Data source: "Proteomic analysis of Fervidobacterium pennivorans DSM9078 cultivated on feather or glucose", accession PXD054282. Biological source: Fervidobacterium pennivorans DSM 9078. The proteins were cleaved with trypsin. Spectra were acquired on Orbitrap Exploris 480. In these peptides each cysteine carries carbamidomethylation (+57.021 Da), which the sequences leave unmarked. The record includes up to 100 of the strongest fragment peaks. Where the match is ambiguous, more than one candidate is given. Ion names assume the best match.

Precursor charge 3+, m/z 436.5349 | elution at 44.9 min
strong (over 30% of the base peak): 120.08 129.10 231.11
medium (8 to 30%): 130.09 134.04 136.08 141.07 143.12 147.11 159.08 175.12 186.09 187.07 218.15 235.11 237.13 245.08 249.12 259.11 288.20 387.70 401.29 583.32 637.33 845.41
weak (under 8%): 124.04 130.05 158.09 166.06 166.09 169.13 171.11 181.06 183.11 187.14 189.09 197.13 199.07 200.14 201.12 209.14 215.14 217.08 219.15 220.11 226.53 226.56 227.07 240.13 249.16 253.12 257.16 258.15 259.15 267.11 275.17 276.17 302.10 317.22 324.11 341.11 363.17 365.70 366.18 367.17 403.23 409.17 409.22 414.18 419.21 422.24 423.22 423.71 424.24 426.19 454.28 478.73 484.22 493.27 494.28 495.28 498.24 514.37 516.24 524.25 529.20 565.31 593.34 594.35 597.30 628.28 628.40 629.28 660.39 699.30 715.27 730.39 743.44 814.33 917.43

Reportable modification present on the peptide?
No, there is none to report.

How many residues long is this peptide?
Length: 11 residues.

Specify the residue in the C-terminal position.
That is lysine (K).

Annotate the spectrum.
y1 +K 147.11
y2 +A 218.15
y3 +V 317.22
y4 +H 454.28
y5 +E 583.32
y6 +F 730.39
y6 2+ 365.70
y7 +D 845.41
y9 2+ +GE 516.24
y1-H2O 129.10
y1-NH3 130.09
y2-H2O 200.14
y2-NH3 201.12
y5-H2O 565.31
y8-H2O 2+ 478.73
b2-H2O 259.11
a2 249.12
GED internal 302.10
FEH internal 414.18
DFEH internal 529.20
imm. F 120.08

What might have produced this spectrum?
EFGEDFEHVAK, probability 99%

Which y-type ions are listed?
y1, y2, y3, y4, y5, y6, y7 and y9.